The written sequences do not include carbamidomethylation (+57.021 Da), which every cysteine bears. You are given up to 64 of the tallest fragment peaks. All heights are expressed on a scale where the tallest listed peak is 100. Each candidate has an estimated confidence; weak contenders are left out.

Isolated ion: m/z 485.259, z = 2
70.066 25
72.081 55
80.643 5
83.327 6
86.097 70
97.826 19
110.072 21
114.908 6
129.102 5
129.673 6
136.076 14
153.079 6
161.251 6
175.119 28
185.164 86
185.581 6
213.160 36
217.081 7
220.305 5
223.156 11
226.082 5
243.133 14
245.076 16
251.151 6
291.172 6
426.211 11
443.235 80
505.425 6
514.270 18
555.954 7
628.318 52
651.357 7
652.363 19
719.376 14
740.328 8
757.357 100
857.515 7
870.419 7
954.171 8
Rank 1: VLENAPGNR
Match confidence: almost certain, 99%
Chemical formula: C40H68N14O14; Monoisotopic mass: 968.5039 Da; Explained intensity: 72%; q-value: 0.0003; Observed mass: 968.503 Da; Order taken from the database: V1-L2, P6-N8
Peak identities:
ion	m/z
imm. P	70.066
imm. V	72.081
imm. L/I	86.097
y_1	175.119
a_2	185.164
b_2	213.160
int(LE)	243.133
y_4-17	426.211
y_4	443.235
y_5	514.270
y_6	628.318
y_7-17	740.328
y_7	757.357

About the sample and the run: Sample species: Pseudomonas aeruginosa BWHPSA046. Target proteins of the cyclophostin/cyclipostin analog inhibitor probe CyC32yne were captured from a total lysate of Pseudomonas aeruginosa PAO1 by click-chemistry activity-based protein profiling. Probe-treated lysate was compared with a DMSO control lysate by label-free proteomics. The sample: strain: PAO1; material: total cell lysate; extract: streptavidin enrichment of desthiobiotin-clicked proteins. Digestion: trypsin. Instrument for these spectra: Q Exactive Plus. These are deconvoluted peaks, so an ion of higher charge, the precursor included, can appear at its 1+ m/z.